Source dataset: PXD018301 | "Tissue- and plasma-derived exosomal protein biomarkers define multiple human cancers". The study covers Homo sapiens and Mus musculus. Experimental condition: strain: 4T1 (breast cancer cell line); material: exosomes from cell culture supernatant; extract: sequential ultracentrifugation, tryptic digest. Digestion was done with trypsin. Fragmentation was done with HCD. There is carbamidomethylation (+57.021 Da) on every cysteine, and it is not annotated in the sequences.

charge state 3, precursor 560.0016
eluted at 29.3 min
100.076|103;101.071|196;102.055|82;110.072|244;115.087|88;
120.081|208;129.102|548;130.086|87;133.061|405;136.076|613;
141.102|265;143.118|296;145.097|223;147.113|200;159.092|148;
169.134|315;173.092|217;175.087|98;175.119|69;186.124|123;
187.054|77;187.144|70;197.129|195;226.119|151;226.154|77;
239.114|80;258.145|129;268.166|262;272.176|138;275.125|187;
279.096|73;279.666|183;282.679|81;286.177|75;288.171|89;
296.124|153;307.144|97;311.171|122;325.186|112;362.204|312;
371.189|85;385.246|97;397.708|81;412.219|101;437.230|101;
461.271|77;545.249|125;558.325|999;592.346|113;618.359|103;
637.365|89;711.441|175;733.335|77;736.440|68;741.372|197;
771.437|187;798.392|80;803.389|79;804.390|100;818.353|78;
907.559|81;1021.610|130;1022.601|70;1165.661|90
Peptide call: ATLVKPTPVNVPVSQK
Confidence: 99%
Chemical formula: C76H132N20O22 | Calculated monoisotopic mass: 1676.9825 Da | Backbone bonds with an ion: 11 of 15 | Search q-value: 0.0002 | Protein's organism: Mus musculus
Peak identities: {"558.325": "y5", "129.102": "y1-H2O", "362.204": "y3", "268.166": "b3-H2O", "145.097": "a2", "173.092": "b2", "147.113": "y1", "101.071": "immonium Q", "771.437": "y7", "279.666": "y5++", "711.441": "b7", "1021.610": "b10", "258.145": "y2-NH3", "311.171": "int(PVN)", "412.219": "int(TPVN)", "385.246": "b4", "1165.661": "y11", "130.086": "y1-NH3", "907.559": "b9", "461.271": "y4", "286.177": "b3"}